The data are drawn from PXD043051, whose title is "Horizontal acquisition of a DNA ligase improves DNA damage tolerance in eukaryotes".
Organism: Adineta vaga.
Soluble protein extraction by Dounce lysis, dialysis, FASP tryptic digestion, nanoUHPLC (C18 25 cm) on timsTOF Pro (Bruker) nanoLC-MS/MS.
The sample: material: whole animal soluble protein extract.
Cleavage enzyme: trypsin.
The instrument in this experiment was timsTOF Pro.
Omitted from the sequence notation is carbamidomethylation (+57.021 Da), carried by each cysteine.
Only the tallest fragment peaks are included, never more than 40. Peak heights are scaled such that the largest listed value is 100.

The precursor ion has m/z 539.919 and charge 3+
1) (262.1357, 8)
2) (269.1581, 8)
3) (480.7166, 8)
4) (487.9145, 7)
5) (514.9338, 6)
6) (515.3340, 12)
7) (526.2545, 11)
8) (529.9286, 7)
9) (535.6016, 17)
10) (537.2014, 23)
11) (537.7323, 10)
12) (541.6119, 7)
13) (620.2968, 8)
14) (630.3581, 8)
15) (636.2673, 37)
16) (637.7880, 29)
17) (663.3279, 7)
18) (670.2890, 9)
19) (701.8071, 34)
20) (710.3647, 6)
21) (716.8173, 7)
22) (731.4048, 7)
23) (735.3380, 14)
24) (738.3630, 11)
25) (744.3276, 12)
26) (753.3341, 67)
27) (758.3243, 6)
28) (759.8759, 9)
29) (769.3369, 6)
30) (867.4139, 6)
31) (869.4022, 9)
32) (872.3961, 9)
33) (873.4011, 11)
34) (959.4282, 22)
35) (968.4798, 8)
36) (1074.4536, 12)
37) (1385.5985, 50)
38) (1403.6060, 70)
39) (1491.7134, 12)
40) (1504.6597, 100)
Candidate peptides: {"ITESLDSHVVCDDK": "very high"}
Modified residues: only the fixed ones | Chemical formula: C66H108N18O27S | Cleavages seen: 9 of 13 | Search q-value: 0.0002 | Observed mass: 1616.735 Da | Order not fixed by the main ion series: S4-L5, C11-K14
Ions assigned: 537.2014 = y4; 636.2673 = y5; 735.3380 = y6; 872.3961 = y7; 959.4282 = y8; 1074.4536 = y9; 537.7323 = y9++; 637.7880 = y11++; 1403.6060 = y12; 1504.6597 = y13; 1385.5985 = y12-H2O; 744.3276 = y13-NH3++